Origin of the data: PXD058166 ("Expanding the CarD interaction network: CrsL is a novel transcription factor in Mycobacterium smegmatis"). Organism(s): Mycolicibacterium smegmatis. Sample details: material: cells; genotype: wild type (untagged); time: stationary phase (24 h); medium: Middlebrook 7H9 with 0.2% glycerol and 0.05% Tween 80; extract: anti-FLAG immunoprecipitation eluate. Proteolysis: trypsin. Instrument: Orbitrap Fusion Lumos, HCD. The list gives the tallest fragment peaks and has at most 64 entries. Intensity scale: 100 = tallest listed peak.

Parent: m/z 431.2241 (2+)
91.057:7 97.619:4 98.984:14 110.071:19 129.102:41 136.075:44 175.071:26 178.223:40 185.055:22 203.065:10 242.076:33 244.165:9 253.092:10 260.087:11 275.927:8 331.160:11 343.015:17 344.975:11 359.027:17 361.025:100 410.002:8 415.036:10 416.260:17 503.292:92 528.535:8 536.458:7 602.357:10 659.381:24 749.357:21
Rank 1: DSGVSGLAR
Est. probability: 0.99
Alternatives: none close
Modifications: none | Calculated monoisotopic mass: 860.4352 Da | Bonds covered: 4 of 8 | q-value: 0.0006 | Protein: ESX-1 secretion system protein EccE1 (eccE1, A0QNL0) | Taxon: Mycolicibacterium smegmatis | Observed mass: 860.434 Da | Order taken from the database: D1-S2, G6-R9
Peak assignments: 416.260 y4 | 503.292 y5 | 602.357 y6 | 659.381 y7 | 203.065 b2 | 260.087 b3 | 185.055 b2-H2O | 242.076 b3-H2O | 175.071 a2 | 331.160 int. SGVS